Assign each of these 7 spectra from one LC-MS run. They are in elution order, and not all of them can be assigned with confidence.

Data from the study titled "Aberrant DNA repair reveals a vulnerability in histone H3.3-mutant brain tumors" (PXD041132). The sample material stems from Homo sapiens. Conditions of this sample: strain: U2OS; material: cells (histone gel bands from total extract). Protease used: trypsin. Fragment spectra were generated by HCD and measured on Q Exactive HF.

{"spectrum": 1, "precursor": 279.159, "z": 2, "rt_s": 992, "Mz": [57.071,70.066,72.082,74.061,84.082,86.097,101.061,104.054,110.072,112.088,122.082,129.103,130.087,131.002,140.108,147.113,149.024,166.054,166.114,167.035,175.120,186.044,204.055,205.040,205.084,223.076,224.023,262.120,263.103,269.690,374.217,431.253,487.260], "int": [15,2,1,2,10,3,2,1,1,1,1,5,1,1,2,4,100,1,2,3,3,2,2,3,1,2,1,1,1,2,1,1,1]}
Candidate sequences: no confident match

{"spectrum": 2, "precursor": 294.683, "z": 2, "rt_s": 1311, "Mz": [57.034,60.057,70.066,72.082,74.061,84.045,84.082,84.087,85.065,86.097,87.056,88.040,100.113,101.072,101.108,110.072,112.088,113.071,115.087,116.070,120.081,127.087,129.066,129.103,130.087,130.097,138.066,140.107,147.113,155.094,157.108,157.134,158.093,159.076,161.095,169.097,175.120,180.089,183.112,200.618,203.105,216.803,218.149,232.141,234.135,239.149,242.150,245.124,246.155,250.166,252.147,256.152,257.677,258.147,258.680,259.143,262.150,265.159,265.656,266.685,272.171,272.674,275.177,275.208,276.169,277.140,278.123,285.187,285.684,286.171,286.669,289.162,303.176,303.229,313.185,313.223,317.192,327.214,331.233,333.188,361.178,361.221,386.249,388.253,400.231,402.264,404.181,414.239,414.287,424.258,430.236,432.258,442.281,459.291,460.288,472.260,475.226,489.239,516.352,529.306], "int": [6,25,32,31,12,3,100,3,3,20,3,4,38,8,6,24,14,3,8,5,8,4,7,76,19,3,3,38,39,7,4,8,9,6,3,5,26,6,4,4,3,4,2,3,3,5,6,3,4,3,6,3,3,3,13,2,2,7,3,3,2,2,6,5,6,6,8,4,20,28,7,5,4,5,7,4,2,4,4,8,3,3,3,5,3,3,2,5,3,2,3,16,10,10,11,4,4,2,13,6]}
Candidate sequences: unidentified

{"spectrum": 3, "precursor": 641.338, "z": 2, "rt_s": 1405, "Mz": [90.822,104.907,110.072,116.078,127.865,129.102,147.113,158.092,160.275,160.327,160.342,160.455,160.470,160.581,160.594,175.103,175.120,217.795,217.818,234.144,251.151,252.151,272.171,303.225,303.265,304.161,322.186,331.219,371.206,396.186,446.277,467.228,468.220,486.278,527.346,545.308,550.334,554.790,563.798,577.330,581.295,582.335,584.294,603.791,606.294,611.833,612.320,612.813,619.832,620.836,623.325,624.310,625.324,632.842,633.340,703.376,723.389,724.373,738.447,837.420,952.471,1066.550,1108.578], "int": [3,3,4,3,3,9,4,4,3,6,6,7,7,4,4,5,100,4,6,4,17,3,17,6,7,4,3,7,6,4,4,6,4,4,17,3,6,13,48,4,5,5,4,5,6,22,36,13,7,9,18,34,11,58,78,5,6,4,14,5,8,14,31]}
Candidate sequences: no reliable match

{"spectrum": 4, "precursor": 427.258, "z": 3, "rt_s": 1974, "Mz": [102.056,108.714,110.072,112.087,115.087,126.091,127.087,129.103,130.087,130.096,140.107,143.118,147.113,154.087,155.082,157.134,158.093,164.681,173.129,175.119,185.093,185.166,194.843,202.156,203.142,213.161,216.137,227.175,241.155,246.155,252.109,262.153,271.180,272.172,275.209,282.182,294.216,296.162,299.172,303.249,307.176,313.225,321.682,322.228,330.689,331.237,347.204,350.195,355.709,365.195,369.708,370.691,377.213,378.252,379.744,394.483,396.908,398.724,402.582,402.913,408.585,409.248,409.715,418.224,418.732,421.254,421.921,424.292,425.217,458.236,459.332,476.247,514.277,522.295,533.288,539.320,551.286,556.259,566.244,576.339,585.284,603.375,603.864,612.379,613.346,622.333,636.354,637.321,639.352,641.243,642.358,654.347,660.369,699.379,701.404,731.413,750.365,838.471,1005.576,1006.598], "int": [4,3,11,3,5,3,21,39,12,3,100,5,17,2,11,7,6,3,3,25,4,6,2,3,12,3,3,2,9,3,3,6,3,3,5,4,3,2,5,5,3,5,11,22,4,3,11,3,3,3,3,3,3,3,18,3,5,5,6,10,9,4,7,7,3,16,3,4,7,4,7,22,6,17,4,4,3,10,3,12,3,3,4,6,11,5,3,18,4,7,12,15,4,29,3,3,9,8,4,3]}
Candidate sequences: unidentified

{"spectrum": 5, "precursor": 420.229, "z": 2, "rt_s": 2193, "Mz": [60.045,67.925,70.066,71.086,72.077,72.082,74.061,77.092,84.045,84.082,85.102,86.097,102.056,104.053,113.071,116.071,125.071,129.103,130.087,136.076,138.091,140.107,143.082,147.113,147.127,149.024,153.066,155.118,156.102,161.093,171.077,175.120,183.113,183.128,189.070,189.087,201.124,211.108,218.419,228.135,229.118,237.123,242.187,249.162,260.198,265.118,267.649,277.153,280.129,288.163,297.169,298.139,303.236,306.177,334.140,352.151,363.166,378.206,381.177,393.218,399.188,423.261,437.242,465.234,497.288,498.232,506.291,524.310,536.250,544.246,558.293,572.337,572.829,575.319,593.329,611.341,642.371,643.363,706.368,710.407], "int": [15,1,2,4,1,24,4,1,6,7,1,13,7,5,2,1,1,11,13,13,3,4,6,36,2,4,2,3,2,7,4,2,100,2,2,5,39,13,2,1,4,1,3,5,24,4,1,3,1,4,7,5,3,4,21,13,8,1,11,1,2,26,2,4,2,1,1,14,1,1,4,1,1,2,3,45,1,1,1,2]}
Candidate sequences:
1. EVSTYIK	0.95
Monoisotopic mass: 838.4436 Da
Bonds covered: 6 of 6
Residues the ladder does not order: none
Matched peaks: 147.113 = y1, 260.198 = y2, 423.261 = y3, 524.310 = y4, 611.341 = y5, 306.177 = y5++, 710.407 = y6, 229.118 = b2, 129.103 = y1-H2O, 130.087 = y1-NH3, 242.187 = y2-H2O, 593.329 = y5-H2O, 297.169 = y5-H2O++, 211.108 = b2-H2O, 298.139 = b3-H2O, 399.188 = b4-H2O, 102.056 = a1, 201.124 = a2, 161.093 = internal ST-CO, 171.077 = internal ST-H2O, 189.087 = internal ST, 237.123 = internal TY-CO, 249.162 = internal YI-CO, 265.118 = internal TY, 277.153 = internal YI, 334.140 = internal STY-H2O, 352.151 = internal STY, 378.206 = internal TYI, 465.234 = internal STYI, 60.045 = imm. S, 72.082 = imm. V, 74.061 = imm. T, 84.045 = imm. E-H2O, 84.082 = imm. K-NH3, 86.097 = imm. L/I, 136.076 = imm. Y

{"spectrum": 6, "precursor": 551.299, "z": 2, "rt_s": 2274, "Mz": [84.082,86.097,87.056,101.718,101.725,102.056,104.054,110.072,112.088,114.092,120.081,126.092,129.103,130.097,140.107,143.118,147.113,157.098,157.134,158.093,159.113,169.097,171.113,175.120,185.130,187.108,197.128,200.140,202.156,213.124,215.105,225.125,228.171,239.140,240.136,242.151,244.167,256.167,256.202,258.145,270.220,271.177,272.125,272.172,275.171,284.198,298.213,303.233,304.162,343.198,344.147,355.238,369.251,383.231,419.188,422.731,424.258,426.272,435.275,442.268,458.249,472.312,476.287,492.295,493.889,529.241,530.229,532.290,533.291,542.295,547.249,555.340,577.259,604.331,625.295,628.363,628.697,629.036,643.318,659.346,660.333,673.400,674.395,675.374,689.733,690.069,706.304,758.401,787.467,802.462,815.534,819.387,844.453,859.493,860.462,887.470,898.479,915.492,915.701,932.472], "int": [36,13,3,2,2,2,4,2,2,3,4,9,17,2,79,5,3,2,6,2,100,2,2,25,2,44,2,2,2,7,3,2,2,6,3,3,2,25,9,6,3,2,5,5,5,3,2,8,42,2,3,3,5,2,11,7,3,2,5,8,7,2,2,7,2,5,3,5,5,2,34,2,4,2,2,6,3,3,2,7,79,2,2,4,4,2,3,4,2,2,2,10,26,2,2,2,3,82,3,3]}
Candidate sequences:
1. KALELDQER	0.55
Matched peaks: 175.120 = y1, 304.162 = y2, 547.249 = y4, 660.333 = y5, 200.140 = b2, 442.268 = b4, 158.093 = y1-NH3, 529.241 = y4-H2O, 424.258 = b4-H2O, 213.124 = b4-NH3++, 542.295 = p-H2O++, 84.082 = imm. K-NH3, 86.097 = imm. L/I, 102.056 = imm. E, 112.088 = imm. R-NH3

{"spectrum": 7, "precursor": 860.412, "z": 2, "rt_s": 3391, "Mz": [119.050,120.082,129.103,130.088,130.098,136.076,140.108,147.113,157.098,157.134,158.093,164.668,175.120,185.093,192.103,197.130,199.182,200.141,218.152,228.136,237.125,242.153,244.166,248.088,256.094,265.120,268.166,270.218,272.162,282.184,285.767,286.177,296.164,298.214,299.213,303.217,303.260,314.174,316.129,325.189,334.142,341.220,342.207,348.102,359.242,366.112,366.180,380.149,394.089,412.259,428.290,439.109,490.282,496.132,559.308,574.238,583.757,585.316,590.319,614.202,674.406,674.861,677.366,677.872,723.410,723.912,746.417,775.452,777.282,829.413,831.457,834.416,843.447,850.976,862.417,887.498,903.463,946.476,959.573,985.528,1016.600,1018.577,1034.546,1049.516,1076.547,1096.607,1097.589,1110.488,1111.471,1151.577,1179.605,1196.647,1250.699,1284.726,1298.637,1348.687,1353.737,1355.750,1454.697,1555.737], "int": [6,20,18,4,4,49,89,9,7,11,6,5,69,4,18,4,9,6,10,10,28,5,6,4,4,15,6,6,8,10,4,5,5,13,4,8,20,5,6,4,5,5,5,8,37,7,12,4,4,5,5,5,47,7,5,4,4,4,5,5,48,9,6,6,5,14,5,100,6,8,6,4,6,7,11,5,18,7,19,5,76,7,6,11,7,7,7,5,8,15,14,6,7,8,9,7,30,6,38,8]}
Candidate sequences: no confident match